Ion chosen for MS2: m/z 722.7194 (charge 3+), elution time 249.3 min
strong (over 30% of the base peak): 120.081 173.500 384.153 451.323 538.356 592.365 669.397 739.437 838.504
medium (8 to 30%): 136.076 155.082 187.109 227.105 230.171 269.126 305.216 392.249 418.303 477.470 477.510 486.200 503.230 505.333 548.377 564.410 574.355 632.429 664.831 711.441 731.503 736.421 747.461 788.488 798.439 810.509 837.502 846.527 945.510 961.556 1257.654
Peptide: (tmtpro)-SLSFVPGNDFEMSK(tmtpro)
Match confidence: confident, 99%
Other possibilities: none close
Mods: a TMTpro tag on the N-terminus and a TMTpro tag on K14
Formula: C85[13C]14H154N18[15N]4O29S
Theoretical neutral mass: 2165.1324 Da
Protein match: AT-rich interactive domain-containing protein 1A (Arid1a, A2BH40)
Location: 1988-2001
Organism: Mus musculus
Order not shown by the fragments: P6-D9
Explained peaks:
y1+ 451.323
b5+ 838.504
b4+ 739.437
y2+ 538.356
imm(F) 120.081
internal PGND 384.153
y3+ 669.397
b3+ 592.365
b3-H2O+ 574.355
a5+ 810.509
a4+ 711.441
y4+ 798.439
whole tag 305.216
internal PGN 269.126
y5+ 945.510
b1+ 392.249
y9++ 664.831
b2+ 505.333
internal PG 155.082

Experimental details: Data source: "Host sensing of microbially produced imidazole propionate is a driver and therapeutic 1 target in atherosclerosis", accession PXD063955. The specimen is from Mus musculus. Cells lysed in 2% SDS/TCEP buffer with protease and phosphatase inhibitors, boiled, clarified; protein digested and analysed by LC-MS/MS on an Orbitrap Fusion, likely isobaric-labelled multiplexes with peptide fractions. Protease: trypsin. The spectra come from Orbitrap Fusion, and fragmentation was by HCD.